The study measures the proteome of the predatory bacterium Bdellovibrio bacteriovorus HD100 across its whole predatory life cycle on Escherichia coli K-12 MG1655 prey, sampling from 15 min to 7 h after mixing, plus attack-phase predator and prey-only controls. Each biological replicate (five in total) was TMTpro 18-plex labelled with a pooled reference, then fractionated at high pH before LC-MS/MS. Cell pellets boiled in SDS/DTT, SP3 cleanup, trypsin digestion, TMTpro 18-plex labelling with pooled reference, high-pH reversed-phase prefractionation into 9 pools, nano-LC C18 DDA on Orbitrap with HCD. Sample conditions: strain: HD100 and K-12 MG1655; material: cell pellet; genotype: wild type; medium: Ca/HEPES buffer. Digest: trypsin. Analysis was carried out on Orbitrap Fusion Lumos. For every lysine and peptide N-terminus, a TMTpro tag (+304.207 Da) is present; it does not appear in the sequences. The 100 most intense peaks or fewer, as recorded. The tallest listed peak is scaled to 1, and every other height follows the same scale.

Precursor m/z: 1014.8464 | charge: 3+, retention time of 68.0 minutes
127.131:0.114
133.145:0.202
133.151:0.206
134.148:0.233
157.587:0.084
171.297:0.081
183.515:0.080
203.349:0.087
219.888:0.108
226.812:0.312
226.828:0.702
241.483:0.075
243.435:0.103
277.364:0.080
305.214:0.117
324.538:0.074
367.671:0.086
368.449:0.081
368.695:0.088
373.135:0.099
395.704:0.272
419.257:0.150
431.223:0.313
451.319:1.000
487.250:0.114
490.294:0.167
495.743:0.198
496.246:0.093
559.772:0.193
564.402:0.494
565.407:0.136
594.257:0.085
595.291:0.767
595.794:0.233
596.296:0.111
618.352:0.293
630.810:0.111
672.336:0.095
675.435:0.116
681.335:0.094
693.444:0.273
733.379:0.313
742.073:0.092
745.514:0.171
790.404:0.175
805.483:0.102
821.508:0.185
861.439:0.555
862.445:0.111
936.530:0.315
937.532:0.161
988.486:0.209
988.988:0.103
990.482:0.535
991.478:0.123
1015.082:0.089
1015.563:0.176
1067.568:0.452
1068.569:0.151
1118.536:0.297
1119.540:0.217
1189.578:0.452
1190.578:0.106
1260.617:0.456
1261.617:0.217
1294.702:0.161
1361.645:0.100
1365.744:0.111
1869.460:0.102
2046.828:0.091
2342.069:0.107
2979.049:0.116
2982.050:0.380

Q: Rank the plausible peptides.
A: NAQDGAEQAATQSTANLMDQEIK - very strong

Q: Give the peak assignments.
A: reporter ion = 127.13, reporter ion = 133.15, reporter ion = 133.15, reporter ion = 134.15, whole tag = 305.21, int(DQE) = 373.14, b1 = 419.26, y1 = 451.32, b2 = 490.29, y2 = 564.40, y2 13C = 565.41, b3 = 618.35, y3-H2O = 675.44, y3 = 693.44, b4 = 733.38, b5 = 790.40, y4 = 821.51, b6 = 861.44, b6 13C = 862.45, y5 = 936.53, y5 13C = 937.53, b7 = 990.48, b7 13C = 991.48, y6 = 1067.57, y6 13C = 1068.57, b8 = 1118.54, b8 13C = 1119.54, b9 = 1189.58, b9 13C = 1190.58, b10 = 1260.62, b10 13C = 1261.62, y8 = 1294.70, b11 = 1361.65, y9 = 1365.74

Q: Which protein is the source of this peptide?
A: Uncharacterized protein (Bd0082, Q6MRJ7), residues 332 to 354.

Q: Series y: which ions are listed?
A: y1, y2, y3, y4, y5, y6, y8 and y9.

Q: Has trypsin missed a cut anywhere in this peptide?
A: No, none.